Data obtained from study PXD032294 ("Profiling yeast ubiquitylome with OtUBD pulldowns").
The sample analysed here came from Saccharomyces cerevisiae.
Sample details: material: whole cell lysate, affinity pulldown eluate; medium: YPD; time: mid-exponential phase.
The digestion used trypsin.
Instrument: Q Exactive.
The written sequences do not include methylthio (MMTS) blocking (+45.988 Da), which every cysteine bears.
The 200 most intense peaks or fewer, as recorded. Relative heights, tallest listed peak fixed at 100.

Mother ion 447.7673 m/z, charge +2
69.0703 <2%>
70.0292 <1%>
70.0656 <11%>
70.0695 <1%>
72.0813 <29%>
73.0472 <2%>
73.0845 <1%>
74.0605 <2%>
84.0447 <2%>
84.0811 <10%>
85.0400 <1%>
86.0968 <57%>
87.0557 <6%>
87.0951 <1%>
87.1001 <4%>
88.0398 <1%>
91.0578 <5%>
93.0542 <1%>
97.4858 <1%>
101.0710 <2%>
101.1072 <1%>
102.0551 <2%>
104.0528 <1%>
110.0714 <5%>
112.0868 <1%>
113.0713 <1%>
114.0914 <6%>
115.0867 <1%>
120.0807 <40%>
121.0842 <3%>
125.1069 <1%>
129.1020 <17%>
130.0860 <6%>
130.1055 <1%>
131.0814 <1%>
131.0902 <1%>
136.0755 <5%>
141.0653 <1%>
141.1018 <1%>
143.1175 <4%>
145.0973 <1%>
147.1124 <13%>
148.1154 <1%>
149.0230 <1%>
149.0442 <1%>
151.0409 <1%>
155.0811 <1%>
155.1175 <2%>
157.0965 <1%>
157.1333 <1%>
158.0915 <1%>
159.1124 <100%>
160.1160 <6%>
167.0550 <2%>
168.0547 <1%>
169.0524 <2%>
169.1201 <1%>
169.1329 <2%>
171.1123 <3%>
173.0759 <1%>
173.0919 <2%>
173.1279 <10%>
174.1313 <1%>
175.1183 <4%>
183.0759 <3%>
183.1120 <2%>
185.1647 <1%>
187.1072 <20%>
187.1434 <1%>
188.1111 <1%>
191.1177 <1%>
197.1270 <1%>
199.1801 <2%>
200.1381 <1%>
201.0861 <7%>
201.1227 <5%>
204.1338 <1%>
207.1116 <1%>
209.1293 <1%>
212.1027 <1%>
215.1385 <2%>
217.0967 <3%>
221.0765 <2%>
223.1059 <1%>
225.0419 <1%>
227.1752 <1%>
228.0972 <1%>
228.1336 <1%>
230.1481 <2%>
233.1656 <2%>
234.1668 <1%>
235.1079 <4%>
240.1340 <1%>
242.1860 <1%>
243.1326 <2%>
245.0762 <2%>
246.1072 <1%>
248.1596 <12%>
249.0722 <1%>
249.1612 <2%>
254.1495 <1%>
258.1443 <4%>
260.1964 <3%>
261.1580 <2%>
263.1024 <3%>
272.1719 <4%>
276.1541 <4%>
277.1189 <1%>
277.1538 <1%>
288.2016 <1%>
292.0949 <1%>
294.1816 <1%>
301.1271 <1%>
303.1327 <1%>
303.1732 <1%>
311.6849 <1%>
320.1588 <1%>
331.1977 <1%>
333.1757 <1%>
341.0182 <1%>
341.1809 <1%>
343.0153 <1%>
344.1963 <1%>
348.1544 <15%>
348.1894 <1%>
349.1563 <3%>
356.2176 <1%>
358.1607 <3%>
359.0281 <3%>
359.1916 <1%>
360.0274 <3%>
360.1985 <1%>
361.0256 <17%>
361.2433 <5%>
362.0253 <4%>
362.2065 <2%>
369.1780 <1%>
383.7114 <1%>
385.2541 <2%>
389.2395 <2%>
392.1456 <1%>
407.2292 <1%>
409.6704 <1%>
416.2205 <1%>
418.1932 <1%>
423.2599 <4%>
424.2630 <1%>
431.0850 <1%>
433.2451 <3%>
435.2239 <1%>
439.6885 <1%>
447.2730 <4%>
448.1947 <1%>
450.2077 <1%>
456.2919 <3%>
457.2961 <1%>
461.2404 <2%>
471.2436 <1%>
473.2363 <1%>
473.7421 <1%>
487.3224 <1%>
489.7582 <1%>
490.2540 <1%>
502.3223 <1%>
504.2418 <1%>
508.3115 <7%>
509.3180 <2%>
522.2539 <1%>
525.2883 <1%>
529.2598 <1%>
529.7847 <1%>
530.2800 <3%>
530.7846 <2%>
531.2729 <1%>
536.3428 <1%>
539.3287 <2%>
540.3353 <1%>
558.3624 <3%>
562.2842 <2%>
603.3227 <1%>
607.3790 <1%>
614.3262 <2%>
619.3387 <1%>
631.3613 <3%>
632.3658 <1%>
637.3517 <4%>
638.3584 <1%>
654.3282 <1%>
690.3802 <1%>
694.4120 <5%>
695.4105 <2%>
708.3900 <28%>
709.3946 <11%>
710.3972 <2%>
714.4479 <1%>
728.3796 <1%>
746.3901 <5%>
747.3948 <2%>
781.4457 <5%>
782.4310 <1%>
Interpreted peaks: 147.11 y1; 260.20 y2; 423.26 y3; 536.34 y4; 607.38 y5; 694.41 y6; 781.45 y7; 201.12 b2; 359.19 b4; 129.10 y1-H2O; 130.09 y1-NH3; 242.19 y2-H2O; 183.11 b2-H2O; 341.18 b4-H2O; 173.13 a2; 331.20 a4; 84.08 immonium K-NH3; 86.10 immonium L/I; 101.11 immonium K; 136.08 immonium Y; 87.10 immonium L/I 13C; 130.11 y1-H2O 13C; 131.09 y1-NH3 13C; 148.12 y1 13C; 174.13 a2 13C; 424.26 y3 13C; 695.41 y6 13C
Candidate sequences:
* LSSAIYLK (prob. 99%)
Modifications: none | Formula: C42H71N9O12 | Calculated monoisotopic mass: 893.5222 Da | Precursor mass error: -2.4 ppm | Cleavages seen: 7 of 7 | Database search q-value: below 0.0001 | Protein match: Importin beta SMX1 (SXM1, Q04175) | Species: Saccharomyces cerevisiae